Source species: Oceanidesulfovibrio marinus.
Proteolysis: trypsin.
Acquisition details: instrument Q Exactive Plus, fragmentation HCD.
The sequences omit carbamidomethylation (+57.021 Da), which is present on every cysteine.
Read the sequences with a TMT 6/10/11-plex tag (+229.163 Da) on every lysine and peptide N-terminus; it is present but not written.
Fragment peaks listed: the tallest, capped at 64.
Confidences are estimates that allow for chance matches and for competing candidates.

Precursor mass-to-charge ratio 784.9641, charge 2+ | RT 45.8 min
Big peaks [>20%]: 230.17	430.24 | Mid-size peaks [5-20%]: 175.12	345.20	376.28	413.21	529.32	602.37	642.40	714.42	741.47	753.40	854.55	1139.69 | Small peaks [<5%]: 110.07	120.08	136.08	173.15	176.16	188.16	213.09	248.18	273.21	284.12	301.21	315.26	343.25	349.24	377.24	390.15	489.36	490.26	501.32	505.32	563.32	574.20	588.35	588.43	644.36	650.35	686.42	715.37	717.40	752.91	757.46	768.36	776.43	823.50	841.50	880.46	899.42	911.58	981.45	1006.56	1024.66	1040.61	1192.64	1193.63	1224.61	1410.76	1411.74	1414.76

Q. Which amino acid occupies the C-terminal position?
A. R (arginine).

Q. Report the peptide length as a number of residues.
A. 13 amino acid residues.

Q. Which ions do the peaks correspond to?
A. 175.12 -> y1, 430.24 -> y4, 715.37 -> y7, 1040.61 -> y10, 301.21 -> b1, 529.32 -> b3, 642.40 -> b4, 741.47 -> b5, 854.55 -> b6, 911.58 -> b7, 1024.66 -> b8, 1139.69 -> b9, 413.21 -> y4-17, 273.21 -> a1, 501.32 -> a3, 213.09 -> DP internal, 230.17 -> tag ion

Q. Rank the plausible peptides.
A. AEVIVLGIDPGTR (0.99)

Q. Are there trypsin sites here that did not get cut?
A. Count: 0.

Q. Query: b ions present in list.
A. b1, b3, b4, b5, b6, b7, b8 and b9.

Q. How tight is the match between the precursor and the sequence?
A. The error is 0.0 ppm relative to the theoretical m/z of 784.9641.